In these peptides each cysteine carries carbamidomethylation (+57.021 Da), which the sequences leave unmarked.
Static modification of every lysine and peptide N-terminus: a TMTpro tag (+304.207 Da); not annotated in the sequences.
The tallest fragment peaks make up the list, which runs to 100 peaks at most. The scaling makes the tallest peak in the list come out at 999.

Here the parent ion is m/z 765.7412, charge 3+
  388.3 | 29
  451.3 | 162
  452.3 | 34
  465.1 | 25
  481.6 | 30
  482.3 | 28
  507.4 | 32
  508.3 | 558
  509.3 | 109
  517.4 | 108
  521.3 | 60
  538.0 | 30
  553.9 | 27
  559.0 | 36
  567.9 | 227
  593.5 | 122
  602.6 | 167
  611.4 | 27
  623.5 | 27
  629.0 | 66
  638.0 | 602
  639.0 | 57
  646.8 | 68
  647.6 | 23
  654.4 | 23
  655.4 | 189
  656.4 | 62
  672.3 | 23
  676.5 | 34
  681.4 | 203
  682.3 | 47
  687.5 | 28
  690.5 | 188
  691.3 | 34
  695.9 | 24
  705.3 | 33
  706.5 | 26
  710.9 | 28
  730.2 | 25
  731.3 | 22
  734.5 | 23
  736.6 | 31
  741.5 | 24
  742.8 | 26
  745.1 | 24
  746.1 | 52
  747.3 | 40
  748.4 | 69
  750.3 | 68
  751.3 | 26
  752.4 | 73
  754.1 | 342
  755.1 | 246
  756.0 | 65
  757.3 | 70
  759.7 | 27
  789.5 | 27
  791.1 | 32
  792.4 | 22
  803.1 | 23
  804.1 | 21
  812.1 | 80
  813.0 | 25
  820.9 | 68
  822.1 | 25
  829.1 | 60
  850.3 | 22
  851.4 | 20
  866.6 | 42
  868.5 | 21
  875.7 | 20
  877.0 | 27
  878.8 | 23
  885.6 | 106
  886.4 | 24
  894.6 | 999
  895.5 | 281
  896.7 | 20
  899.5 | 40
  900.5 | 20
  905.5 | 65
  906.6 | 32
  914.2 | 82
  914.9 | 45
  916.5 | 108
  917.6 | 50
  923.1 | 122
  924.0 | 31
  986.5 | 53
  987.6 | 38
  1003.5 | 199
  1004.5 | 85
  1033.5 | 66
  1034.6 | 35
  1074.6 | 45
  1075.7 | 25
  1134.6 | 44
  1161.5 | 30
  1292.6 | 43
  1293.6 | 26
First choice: TDPSSLGATSASFNFGK, probability 99%
Modified residues: only the fixed ones
Chemical formula: C89[13C]14H161N21[15N]4O33
Theoretical neutral mass: 2294.2040 Da
Precursor mass error: -1.0 ppm
Share of listed intensity explained: 61%
Cleavages seen: 12 of 16
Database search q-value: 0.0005
Source protein: Nuclear pore complex protein Nup50 (NUP50, Q9UKX7)
Protein positions: 259-275
Residues the ladder does not order: T1-D2, P3-S4, G7-A8, F13-N14
Peak assignments: 894.6 = b15²⁺, 638.0 = b11-H2O²⁺, 508.3 = y2, 567.9 = b9²⁺, 681.4 = b12-H2O²⁺, 1003.5 = y6, 655.4 = y3, 690.5 = b12²⁺, 602.6 = b10-H2O²⁺, 451.3 = y1, 923.1 = b16²⁺, 509.3 = y2 13C, 916.5 = y5, 517.4 = b8²⁺, 885.6 = b15-H2O²⁺, 1004.5 = y6 13C, 914.2 = b16-H2O²⁺, 812.1 = b14-H2O²⁺, 1033.5 = b8, 905.5 = b6, 656.4 = y3 13C, 521.3 = b2, 917.6 = y5 13C, 1074.6 = y7, 1134.6 = b9, 1292.6 = b11, 1034.6 = b8 13C, 452.3 = y1 13C, 705.3 = b4, 906.6 = b6 13C, 1161.5 = y8, 1293.6 = b11 13C, 1075.7 = y7 13C, 695.9 = y11²⁺, 792.4 = b5

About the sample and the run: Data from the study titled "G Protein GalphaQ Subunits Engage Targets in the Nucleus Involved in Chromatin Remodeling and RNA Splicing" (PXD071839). The analysed material came from Homo sapiens. Recorded for this sample: strain: HEK293A; material: cells; extract: streptavidin pulldown of biotinylated proteins; multiplexed conditions: Galphaq(Q209L)-TurboID, Galphaq(wild type)-TurboID, TurboID-CaaX control. Enzymatic digestion was performed using trypsin. Note that the data were acquired on Orbitrap Fusion with CID fragmentation. MS2 resolution: low (0.5 m/z tolerance).